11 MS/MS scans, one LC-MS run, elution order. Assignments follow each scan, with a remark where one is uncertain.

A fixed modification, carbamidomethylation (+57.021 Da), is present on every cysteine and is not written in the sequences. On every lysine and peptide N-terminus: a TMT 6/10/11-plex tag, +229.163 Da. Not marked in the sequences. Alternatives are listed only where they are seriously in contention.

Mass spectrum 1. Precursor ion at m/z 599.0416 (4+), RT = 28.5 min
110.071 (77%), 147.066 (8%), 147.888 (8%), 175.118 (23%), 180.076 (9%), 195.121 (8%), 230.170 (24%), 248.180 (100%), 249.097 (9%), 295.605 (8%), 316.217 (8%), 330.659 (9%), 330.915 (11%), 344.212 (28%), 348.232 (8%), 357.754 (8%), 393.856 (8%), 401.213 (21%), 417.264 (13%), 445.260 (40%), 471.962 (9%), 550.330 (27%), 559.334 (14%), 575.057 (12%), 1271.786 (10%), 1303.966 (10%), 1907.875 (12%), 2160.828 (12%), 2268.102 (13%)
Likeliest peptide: no confident match

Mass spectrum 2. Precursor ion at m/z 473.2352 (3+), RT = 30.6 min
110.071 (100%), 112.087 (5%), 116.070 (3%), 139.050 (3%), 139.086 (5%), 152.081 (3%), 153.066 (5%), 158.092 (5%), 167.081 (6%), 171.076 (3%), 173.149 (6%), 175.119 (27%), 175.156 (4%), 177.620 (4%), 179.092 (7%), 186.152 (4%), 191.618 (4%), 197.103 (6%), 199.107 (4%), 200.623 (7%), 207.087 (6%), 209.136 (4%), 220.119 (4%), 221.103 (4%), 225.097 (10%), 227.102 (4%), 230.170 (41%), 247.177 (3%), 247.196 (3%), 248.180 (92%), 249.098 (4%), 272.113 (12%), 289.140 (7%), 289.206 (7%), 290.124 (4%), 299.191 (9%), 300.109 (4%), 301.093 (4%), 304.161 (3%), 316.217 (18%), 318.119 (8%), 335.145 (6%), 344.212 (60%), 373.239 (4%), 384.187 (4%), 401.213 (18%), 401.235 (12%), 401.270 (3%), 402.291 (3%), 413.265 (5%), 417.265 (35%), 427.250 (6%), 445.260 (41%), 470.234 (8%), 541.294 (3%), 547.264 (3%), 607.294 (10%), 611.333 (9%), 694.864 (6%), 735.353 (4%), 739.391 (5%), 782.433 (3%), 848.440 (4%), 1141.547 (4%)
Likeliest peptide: no peptide assigned

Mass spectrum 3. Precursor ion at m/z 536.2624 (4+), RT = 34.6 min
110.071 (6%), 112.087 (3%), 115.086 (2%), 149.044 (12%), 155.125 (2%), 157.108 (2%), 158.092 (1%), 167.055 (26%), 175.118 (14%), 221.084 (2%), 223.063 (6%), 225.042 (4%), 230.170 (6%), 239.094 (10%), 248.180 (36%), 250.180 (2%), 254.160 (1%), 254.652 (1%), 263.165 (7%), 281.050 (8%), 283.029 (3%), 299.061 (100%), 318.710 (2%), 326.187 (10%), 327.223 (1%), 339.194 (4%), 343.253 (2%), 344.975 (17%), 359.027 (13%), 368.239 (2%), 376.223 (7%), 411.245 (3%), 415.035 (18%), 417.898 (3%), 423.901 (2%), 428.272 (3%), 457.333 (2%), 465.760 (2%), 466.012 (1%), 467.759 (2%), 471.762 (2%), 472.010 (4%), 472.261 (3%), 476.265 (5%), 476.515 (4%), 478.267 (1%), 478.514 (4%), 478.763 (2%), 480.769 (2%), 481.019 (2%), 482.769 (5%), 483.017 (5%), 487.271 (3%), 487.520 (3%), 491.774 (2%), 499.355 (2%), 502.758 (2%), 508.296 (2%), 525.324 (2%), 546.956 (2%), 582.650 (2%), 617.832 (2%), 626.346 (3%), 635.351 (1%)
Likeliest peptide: unidentified

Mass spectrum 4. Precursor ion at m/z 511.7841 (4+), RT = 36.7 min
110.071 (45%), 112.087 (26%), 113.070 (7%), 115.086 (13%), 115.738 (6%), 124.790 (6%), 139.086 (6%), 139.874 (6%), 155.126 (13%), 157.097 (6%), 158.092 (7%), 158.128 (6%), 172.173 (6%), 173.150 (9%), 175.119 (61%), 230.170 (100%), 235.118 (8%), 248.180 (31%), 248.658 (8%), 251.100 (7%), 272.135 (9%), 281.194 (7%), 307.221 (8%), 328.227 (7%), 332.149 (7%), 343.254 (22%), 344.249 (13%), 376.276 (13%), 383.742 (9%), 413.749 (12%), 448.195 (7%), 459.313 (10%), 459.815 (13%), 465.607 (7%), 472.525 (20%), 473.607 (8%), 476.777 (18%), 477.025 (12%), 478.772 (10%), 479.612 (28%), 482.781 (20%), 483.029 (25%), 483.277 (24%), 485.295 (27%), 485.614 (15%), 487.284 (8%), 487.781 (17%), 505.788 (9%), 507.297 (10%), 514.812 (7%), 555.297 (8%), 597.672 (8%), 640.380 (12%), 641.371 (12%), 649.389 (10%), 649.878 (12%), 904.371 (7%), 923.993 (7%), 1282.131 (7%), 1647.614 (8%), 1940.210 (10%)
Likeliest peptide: no reliable match

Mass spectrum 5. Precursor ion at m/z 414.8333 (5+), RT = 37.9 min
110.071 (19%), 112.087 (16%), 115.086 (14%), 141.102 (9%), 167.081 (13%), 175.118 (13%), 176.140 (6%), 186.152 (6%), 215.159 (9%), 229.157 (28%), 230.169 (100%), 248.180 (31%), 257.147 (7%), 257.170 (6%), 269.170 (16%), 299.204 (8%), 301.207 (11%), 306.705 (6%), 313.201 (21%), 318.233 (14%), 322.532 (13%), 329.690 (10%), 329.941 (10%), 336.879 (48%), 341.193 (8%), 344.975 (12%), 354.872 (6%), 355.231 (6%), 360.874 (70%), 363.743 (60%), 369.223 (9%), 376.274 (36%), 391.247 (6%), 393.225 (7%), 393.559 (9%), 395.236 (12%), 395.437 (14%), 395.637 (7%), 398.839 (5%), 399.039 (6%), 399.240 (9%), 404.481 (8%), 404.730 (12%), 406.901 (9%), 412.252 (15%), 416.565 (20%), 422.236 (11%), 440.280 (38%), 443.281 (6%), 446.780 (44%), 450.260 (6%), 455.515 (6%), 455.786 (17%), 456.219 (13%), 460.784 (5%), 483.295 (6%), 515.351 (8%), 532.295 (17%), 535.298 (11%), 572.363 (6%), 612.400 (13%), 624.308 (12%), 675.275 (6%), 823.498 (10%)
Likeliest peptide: unidentified

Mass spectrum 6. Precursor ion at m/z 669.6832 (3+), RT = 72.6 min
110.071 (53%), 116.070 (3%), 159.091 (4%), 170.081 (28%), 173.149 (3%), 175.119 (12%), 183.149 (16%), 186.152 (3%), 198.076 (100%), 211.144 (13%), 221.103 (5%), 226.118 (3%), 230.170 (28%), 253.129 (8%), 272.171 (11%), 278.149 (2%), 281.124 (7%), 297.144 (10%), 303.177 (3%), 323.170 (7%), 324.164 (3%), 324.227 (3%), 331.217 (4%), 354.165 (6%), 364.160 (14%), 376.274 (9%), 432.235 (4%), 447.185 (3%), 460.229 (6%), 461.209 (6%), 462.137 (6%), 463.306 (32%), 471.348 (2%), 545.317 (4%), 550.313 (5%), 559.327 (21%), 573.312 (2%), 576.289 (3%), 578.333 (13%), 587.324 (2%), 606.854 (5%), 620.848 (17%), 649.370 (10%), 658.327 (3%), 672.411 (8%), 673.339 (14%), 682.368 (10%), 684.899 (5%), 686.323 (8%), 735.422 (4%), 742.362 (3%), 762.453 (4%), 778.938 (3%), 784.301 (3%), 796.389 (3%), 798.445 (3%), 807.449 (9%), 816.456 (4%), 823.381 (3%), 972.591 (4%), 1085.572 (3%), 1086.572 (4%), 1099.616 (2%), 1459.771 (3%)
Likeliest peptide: none found

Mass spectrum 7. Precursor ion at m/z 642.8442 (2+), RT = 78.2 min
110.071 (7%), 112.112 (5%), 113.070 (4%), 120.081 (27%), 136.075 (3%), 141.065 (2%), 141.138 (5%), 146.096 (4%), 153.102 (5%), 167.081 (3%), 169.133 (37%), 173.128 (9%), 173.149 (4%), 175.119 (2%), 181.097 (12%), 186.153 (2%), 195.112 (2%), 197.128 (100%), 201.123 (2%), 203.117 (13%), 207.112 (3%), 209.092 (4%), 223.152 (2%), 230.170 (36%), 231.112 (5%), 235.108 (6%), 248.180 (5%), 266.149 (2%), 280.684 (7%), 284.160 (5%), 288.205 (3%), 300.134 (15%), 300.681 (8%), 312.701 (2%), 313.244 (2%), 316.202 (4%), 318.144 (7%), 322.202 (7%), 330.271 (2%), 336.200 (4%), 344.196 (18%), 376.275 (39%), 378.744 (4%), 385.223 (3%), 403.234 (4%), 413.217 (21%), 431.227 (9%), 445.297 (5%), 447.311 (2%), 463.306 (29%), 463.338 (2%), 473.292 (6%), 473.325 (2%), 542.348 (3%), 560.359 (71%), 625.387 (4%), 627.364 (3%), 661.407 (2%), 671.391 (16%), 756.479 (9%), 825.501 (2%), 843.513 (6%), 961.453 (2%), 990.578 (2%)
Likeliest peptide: no reliable match

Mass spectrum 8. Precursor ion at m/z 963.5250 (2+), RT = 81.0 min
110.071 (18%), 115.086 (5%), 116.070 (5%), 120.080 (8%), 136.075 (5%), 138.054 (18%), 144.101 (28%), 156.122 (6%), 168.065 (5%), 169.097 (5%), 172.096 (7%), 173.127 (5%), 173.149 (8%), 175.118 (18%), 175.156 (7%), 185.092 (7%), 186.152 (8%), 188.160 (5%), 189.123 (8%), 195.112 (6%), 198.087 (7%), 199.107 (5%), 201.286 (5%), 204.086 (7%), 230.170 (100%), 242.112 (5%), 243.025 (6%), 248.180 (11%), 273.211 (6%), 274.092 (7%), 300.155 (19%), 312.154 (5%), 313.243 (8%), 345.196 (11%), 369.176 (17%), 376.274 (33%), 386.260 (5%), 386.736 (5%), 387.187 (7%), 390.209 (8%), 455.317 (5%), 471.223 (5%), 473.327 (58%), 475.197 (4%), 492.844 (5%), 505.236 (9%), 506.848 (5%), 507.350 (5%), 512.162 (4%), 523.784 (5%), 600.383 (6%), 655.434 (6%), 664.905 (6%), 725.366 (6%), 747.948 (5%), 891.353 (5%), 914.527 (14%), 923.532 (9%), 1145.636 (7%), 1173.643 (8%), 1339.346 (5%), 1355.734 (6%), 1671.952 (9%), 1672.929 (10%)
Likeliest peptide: none found

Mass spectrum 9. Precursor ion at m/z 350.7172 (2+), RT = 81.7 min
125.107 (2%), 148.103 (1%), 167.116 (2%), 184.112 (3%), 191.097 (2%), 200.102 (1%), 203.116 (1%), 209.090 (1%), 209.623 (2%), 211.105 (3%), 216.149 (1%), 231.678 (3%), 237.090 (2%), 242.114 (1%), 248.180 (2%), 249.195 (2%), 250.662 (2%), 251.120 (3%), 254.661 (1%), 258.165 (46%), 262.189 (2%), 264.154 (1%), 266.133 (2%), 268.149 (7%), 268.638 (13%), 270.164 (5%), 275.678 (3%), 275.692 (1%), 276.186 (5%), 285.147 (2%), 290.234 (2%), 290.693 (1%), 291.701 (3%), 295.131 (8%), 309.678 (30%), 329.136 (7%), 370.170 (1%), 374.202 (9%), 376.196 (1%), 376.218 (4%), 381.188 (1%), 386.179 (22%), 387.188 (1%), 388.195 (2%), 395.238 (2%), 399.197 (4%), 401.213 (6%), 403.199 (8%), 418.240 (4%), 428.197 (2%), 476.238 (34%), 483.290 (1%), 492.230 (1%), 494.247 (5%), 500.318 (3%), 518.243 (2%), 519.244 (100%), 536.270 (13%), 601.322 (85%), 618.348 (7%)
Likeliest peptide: none found

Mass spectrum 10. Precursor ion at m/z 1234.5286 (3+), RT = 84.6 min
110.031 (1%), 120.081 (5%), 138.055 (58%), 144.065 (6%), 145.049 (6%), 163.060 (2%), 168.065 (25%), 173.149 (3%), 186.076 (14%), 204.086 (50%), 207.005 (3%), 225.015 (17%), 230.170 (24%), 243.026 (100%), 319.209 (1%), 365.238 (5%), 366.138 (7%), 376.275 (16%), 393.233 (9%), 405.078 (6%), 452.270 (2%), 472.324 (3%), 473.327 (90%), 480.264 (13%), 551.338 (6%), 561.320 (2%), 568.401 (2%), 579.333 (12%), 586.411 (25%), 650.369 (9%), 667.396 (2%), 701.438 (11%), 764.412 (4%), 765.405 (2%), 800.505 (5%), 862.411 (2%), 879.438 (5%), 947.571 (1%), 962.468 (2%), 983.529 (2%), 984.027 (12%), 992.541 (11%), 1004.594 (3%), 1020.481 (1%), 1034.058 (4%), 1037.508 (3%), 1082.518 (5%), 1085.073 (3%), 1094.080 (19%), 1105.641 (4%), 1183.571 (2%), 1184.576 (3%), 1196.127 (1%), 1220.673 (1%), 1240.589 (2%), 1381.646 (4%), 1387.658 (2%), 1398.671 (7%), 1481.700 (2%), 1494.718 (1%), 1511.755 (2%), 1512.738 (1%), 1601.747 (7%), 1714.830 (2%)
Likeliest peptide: unidentified

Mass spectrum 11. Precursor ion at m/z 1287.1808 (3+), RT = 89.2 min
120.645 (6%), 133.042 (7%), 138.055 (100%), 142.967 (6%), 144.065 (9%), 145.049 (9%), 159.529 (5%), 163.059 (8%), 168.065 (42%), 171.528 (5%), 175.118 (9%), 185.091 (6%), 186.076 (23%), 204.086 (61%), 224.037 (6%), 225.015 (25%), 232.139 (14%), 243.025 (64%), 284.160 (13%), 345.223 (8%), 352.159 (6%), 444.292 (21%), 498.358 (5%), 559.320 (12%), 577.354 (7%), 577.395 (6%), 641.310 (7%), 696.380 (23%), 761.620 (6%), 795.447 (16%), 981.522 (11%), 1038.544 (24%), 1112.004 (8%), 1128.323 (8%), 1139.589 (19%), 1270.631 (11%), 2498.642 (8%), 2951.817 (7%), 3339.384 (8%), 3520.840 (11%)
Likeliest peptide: unassigned

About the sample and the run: The origin of the sample is Homo sapiens. Recorded for this sample: material: biliary tract cancer cells; strain: KKU-100; time: 15 min; extract: Fe(III)-IMAC phosphopeptide enrichment. The proteins underwent trypsin digestion. Acquisition was done on Q Exactive.